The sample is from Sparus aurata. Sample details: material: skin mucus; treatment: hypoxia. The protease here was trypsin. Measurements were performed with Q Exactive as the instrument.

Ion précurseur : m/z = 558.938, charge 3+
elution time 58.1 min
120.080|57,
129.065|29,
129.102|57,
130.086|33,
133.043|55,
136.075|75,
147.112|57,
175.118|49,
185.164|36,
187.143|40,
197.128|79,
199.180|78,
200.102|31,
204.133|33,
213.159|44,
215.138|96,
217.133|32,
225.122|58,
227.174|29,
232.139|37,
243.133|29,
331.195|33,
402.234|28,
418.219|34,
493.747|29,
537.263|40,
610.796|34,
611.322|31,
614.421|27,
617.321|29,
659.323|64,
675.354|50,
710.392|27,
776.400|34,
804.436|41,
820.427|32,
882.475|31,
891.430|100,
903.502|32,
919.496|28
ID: EIDPFSPTRDDAPSK [99%]
Modified residues: none; Molecular formula: C72H111N19O27; Monoisotopic mass: 1673.7897 Da; Matched intensity: 35%; Bond coverage: 8 of 14; Taxon: Sparus aurata; Observed mass: 1673.792 Da; Residues whose order the peaks leave open: E1-I2, P7-D11, P13-S14
Assigned peaks: 147.112 -> y_1; 331.195 -> y_3; 402.234 -> y_4; 493.747 -> y_9^2+; 537.263 -> y_10^2+; 610.796 -> y_11^2+; 659.323 -> y_12^2+; 243.133 -> b_2; 129.102 -> y_1-H2O; 130.086 -> y_1-NH3; 225.122 -> b_2-H2O; 215.138 -> a_2; 120.080 -> imm(F)